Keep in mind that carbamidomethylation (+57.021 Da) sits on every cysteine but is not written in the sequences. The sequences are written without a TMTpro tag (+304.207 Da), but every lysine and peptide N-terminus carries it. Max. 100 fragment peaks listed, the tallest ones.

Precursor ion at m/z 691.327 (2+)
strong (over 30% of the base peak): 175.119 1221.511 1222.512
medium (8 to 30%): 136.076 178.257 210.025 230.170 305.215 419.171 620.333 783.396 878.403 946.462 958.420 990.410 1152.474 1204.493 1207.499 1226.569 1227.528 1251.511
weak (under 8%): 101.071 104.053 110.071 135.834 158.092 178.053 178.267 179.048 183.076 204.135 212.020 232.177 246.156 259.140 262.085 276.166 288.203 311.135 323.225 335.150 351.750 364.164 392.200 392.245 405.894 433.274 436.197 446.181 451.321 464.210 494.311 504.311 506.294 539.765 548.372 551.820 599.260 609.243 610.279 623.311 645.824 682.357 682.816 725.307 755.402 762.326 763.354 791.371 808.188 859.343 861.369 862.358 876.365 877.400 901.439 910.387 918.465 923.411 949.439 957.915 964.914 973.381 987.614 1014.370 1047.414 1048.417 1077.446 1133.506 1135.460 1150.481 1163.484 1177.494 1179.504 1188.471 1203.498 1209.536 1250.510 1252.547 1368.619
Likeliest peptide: SNNYYCTR (99%)
PTMs: only the fixed ones
Elemental formula: C52[13C]7H89N15[15N]2O19S
Calculated monoisotopic mass: 1380.6417 Da
Bond coverage: 7 of 7
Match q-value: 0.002
Source protein: NADH dehydrogenase [ubiquinone] 1 alpha subcomplex subunit 7 (Ndufa7, Q9Z1P6)
Protein positions: 50-57
Organism: Mus musculus
Precursor neutral mass: 1380.639 Da
Termini: one end was not made by the enzyme
Ion assignments: 136.076 is Imm-Y, 158.092 is y1-NH3, 175.119 is y1, 259.140 is y2-NH3, 276.166 is y2, 305.215 is tag ion, 392.245 is b1, 419.171 is y3-NH3, 436.197 is y3, 506.294 is b2, 599.260 is y4, 620.333 is b3, 682.816 is parent-NH3^2, 755.402 is a4, 762.326 is y5, 783.396 is b4, 859.343 is y6-NH3, 876.365 is y6, 918.465 is a5, 946.462 is b5, 973.381 is y7-NH3, 990.410 is y7

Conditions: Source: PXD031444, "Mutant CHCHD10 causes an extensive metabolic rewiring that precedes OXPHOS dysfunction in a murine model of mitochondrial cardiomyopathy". The sample is from Mus musculus. Conditions of this sample: material: heart. Enzyme used for proteolysis: trypsin. Spectra were recorded on Orbitrap Fusion Lumos using HCD fragmentation.